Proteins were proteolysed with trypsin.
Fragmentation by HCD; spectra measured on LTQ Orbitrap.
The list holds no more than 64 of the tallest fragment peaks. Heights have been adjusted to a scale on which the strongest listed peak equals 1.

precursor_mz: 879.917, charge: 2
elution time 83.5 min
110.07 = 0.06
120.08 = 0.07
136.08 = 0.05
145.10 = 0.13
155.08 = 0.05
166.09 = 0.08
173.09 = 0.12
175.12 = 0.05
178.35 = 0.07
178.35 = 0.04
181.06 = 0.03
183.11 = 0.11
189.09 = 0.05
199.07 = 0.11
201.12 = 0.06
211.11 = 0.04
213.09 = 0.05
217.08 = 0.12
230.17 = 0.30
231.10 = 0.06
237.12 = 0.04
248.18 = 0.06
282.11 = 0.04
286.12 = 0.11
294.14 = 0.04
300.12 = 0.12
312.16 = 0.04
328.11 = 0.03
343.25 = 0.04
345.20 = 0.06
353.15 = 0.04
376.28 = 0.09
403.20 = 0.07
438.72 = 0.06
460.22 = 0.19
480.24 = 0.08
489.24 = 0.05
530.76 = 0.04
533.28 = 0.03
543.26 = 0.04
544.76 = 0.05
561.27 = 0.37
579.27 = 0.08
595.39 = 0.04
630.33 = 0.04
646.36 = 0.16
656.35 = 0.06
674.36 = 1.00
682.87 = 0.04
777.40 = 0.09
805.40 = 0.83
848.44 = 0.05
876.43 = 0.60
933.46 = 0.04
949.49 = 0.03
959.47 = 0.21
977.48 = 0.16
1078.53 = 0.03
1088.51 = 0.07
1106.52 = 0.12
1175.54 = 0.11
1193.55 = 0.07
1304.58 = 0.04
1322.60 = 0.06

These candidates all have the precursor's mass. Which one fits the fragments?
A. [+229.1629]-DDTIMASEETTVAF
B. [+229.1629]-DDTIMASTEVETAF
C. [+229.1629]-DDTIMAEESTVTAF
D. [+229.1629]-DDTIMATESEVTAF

Answer D: [+229.1629]-DDTIMATESEVTAF. The number of matched b and y ions is 9 for A, 9 for B, 9 for C and 12 for D.

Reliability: 0.99
Annotated peaks: imm F 120.08 | internal AT-CO 145.10 | internal AT-H2O 155.08 | y1 166.09 | internal AT 173.09 | internal VT-H2O 183.11 | internal DT-CO 189.09 | internal DT-H2O 199.07 | internal VT 201.12 | internal TE-H2O 213.09 | internal DT 217.08 | whole tag 230.17 | internal TE 231.10 | y2 237.12 | b1 345.20 | b2 460.22 | a3 533.28 | b3-H2O 543.26 | b3 561.27 | a4 646.36 | b4-H2O 656.35 | b4 674.36 | a5 777.40 | b5 805.40 | a6 848.44 | b6 876.43 | a7 949.49 | b7-H2O 959.47 | b7 977.48 | a8 1078.53 | b8-H2O 1088.51 | b8 1106.52 | b9-H2O 1175.54 | b9 1193.55 | b10-H2O 1304.58 | b10 1322.60